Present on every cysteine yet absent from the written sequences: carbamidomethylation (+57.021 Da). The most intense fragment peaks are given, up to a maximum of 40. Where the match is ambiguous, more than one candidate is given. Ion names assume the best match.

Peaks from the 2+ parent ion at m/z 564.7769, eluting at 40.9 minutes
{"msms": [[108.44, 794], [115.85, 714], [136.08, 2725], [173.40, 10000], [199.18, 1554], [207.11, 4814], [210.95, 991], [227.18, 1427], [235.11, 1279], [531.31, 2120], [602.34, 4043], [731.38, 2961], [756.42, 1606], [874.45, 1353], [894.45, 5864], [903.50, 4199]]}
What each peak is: 531.31 [y4], 602.34 [y5], 731.38 [y6], 894.45 [y7], 235.11 [b2], 207.11 [a2], 136.08 [Y immonium]
Ranking: {"SFYEALGWR": "99%"}
PTMs: none
Chemical formula: C54H73N13O14
Calculated mass: 1127.5400 Da
Explained intensity: 51%
Bond coverage: 4 of 8
Protein match: Glyoxalase-like domain protein (FEAC_30440, A0A0D8FPN3)
Residues: 20-28
Observed mass: 1127.539 Da

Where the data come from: Taxon: Ferrimicrobium acidiphilum DSM 19497. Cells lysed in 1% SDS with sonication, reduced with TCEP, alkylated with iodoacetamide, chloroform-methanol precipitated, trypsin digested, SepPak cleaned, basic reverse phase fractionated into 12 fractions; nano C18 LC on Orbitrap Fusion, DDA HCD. Experimental condition: run type: fraction series; strain: DSM 19497; material: cells; fraction: basic reverse phase fraction 02. Digested with trypsin. Instrument = Orbitrap Fusion; fragmentation = HCD.